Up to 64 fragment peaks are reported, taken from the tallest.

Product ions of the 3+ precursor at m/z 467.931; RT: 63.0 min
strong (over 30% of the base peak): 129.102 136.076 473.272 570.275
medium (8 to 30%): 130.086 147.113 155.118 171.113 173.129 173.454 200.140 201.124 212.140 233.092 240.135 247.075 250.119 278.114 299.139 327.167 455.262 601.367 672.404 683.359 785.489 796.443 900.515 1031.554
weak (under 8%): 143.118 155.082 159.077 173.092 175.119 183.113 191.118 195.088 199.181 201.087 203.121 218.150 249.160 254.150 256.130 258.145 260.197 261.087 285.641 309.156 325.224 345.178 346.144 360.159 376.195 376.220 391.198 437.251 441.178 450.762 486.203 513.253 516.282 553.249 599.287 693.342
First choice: LGTVMDIAKPGTAK
Assignment confidence: 99%
Elemental formula: C61H108N16O19S
Calculated mass: 1400.7697 Da
Intensity explained: 47%
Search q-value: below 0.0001
Source protein: Autotransporter domain-containing protein (HMPREF0397_1414, D5RDX9)
Residues: 753-766
Precursor neutral mass: 1400.771 Da
Annotated peaks: 129.102 -> y1-H2O, 130.086 -> y1-NH3, 143.118 -> a2, 147.113 -> y1, 171.113 -> b2, 200.140 -> y2-H2O, 201.124 -> y2-NH3, 218.150 -> y2, 240.135 -> internal GTV-H2O, 254.150 -> b3-H2O, 256.130 -> internal PGT, 258.145 -> internal GTV, 327.167 -> internal PGTA, 346.144 -> internal VMD, 360.159 -> internal MDI, 376.220 -> y4, 450.762 -> y9++, 455.262 -> y5-H2O, 473.272 -> y5, 516.282 -> y10++, 599.287 -> b6-H2O, 601.367 -> y6, 672.404 -> y7, 785.489 -> y8, 900.515 -> y9, 1031.554 -> y10
Likely also present: YYNYLIGHNSR, 3+, precursor 467.23. Ions: 175.119 -> y1, 376.195 -> y3, 441.178 -> b3, 513.253 -> y4, 570.275 -> y5, 683.359 -> y6, 796.443 -> y7

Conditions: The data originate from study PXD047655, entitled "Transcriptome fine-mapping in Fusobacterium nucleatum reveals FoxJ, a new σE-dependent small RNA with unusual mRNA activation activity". Sample organism: Fusobacterium nucleatum subsp. nucleatum ATCC 23726. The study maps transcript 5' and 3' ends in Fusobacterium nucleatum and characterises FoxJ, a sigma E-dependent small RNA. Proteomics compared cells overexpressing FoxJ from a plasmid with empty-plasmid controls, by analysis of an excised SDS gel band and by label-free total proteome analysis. Sample details: strain: ATCC 23726; material: cells; genome: NZ_CP028109.1. Peptides were generated by digestion with trypsin. Measured on Orbitrap Fusion (HCD).